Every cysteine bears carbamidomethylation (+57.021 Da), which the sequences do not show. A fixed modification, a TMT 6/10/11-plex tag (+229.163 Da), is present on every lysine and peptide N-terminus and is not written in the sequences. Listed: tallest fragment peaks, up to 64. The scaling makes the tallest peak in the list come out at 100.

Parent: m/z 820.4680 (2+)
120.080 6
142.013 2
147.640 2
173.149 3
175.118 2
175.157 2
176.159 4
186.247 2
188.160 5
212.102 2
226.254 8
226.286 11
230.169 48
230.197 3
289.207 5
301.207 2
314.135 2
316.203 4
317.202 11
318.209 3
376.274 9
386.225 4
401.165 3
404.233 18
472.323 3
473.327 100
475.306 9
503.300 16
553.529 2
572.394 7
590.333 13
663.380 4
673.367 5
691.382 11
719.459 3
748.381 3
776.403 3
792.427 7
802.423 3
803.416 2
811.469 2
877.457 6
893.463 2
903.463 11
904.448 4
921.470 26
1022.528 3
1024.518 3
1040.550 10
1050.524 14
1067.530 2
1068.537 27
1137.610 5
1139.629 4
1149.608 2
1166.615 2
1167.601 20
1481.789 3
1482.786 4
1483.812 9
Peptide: SSVSTETFVPK (99%)
Share of listed intensity explained: 71% | Cleavages seen: 9 of 10 | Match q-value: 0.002 | Protein match: Required for meiotic nuclear division protein 1 homolog (RMND1, Q9NWS8) | Residues the ladder does not order: E6-T7
Fragment annotation:
120.080 Imm-F
230.169 intact tag
289.207 a1
317.202 b1
376.274 y1
386.225 b2-H2O
404.233 b2
473.327 y2
475.306 a3
503.300 b3
572.394 y3
590.333 b4
673.367 b5-H2O
691.382 b5
719.459 y4
903.463 b7-H2O
921.470 b7
1050.524 b8-H2O
1068.537 b8
1167.601 b9

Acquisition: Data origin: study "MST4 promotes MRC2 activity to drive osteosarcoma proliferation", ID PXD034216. Organism: Homo sapiens. Recorded for this sample: strain: SaOS-2; material: osteosarcoma cells; tmt mix: MST4 overexpression and empty vector control, three replicates each. enzyme=trypsin. MS instrument: Orbitrap Fusion | fragmentation: HCD.